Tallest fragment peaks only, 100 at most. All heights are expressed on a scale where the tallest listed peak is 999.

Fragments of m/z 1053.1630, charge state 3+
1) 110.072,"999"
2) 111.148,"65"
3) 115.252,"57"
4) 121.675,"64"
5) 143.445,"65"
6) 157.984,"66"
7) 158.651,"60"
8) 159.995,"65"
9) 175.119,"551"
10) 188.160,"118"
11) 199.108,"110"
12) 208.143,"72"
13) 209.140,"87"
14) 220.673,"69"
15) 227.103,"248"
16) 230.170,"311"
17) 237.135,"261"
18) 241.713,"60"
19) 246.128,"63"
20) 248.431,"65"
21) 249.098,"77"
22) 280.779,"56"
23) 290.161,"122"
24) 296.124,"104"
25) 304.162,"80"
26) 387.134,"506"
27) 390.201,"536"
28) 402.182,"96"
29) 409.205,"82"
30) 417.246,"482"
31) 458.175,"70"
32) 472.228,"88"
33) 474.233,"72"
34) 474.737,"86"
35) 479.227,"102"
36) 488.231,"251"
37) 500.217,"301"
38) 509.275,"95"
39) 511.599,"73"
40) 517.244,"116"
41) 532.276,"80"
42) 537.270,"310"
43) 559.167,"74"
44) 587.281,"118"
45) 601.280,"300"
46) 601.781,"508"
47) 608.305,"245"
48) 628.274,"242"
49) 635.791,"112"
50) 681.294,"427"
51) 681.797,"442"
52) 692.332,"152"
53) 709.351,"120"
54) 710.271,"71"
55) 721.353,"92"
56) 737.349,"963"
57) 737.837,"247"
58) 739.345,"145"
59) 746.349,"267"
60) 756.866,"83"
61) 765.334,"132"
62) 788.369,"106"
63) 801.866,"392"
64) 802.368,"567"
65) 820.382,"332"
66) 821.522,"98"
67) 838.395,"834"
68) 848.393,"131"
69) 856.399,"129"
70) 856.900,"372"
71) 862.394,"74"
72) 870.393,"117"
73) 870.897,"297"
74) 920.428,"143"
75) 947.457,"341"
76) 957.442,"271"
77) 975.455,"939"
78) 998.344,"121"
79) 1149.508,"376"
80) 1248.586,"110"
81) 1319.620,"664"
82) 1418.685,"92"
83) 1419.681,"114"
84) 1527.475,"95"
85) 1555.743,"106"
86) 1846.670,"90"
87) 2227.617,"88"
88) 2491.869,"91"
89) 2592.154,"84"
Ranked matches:
* (tmt)-C(cam)FAETHPEC(cam)LQHVAVSGSSGQNDLER (0.45)
* (tmt)-C(cam)FAETHPEC(cam)LQHVAVSSGSGQNDLER (0.30)
The order of two neighbouring residues is in doubt.
Peak labels under the best match: 175.119 y1, 304.162 y2, 417.246 y3, 532.276 y4, 1149.508 y11, 1248.586 y12, 1319.620 y13, 1418.685 y14, 1555.743 y15, 390.201 b1, 537.270 b2, 608.305 b3, 737.349 b4, 838.395 b5, 975.455 b6, 488.231 b6²⁺, 601.280 b8²⁺, 681.294 b9²⁺, 737.837 b10²⁺, 801.866 b11²⁺, 870.393 b12²⁺, 820.382 b5-H2O, 957.442 b6-H2O, 479.227 b6-H2O²⁺, 509.275 a2, 709.351 a4, 947.457 a6, 199.108 int(PE-CO), 209.140 int(HV-CO), 227.103 int(PE), 237.135 int(HV), 387.134 int(PEC(cam)), 402.182 int(C(cam)LQ), 500.217 int(PEC(cam)L), 628.274 int(PEC(cam)LQ), 765.334 int(PEC(cam)LQH), 110.072 imm(H), 230.170 intact tag, 681.797 b9²⁺+i, 802.368 b11²⁺+i, 1419.681 y14+i

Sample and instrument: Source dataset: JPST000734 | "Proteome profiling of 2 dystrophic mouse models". Derived from Mus musculus. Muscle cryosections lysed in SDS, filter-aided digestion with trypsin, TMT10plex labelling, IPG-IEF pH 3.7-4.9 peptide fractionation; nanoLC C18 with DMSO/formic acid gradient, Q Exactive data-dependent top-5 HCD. The peptides result from digestion with trypsin. Instrument used: Q Exactive. Fragmentation used: HCD.